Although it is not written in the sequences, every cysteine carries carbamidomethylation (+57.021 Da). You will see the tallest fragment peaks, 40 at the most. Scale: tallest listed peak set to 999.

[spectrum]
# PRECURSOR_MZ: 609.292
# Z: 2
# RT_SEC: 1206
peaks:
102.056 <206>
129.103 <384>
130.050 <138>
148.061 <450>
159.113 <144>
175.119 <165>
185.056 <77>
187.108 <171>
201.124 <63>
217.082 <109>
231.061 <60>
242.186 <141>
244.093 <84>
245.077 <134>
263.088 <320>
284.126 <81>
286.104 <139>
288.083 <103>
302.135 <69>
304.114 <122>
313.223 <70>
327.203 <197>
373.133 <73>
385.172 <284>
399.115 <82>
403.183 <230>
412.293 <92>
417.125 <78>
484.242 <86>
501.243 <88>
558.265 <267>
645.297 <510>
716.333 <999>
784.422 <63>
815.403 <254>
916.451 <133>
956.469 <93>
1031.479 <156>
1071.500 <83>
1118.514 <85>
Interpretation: VSDTVASGGGPDR (prob. 0.99)
Calculated monoisotopic mass: 1216.5684 Da | Share of listed intensity explained: 59% | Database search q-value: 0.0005 | Measured neutral mass: 1216.569 Da | Cleavage: one end was not made by the enzyme | Order taken from the database: G9-D12
Fragment annotation:
159.113	a2
175.119	y1
187.108	b2
201.124	internal TV
217.082	internal DT
284.126	b3-H2O
286.104	internal SDT-H2O
302.135	b3
304.114	internal SDT
385.172	b4-H2O
403.183	b4
484.242	b5-H2O
501.243	y5
558.265	y6
645.297	y7
716.333	y8
815.403	y9
916.451	y10
1031.479	y11
1118.514	y12

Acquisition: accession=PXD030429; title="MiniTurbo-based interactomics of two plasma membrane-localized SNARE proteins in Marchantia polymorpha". Sample species: Marchantia polymorpha. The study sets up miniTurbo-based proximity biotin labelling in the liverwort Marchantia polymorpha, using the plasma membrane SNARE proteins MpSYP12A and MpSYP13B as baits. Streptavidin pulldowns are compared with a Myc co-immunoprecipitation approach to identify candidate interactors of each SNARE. Streptavidin or Myc-Trap pulldown, on-bead trypsin digestion, stage-tip desalting; nanoLC C18 (EASY-nLC) coupled to Q Exactive (Plus), DDA Top10/Top15 HCD. Digestion protease: trypsin. Mass spectrometer Q Exactive, fragmentation HCD.